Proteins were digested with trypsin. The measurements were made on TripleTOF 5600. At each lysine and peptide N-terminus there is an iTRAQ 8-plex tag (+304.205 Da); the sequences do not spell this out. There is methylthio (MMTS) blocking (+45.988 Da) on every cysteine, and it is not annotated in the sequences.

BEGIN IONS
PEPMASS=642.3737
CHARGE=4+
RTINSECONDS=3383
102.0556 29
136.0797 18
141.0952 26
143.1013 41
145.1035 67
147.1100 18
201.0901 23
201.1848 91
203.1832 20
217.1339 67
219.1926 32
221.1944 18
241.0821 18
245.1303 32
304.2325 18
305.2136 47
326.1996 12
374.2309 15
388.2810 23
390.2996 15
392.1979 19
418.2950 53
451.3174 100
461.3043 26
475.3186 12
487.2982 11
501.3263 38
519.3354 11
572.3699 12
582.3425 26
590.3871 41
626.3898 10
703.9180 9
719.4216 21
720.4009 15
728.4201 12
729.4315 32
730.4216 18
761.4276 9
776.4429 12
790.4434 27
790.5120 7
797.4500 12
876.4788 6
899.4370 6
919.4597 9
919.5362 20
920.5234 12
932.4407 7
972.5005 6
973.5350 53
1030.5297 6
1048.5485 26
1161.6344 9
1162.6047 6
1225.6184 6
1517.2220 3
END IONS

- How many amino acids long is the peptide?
  Number of residues: 14.

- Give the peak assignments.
  102.0556 -> imm(E); 305.2136 -> whole tag; 390.2996 -> a1; 392.1979 -> int(PFF); 418.2950 -> b1; 451.3174 -> y1; 501.3263 -> b2-H2O; 519.3354 -> b2; 572.3699 -> b3-H2O; 590.3871 -> b3; 719.4216 -> b4; 729.4315 -> y3; 790.5120 -> int(LKPF); 876.4788 -> y4; 919.5362 -> b11++; 973.5350 -> y5; 1030.5297 -> b7-H2O; 1048.5485 -> b7; 1161.6344 -> b8

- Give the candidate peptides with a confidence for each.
  LTAEAEELKPFFMK
Certainty: 99%

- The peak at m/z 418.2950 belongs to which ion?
  You are looking at b1 at m/z 418.2950, which corresponds to the first residue (L), charge 1+.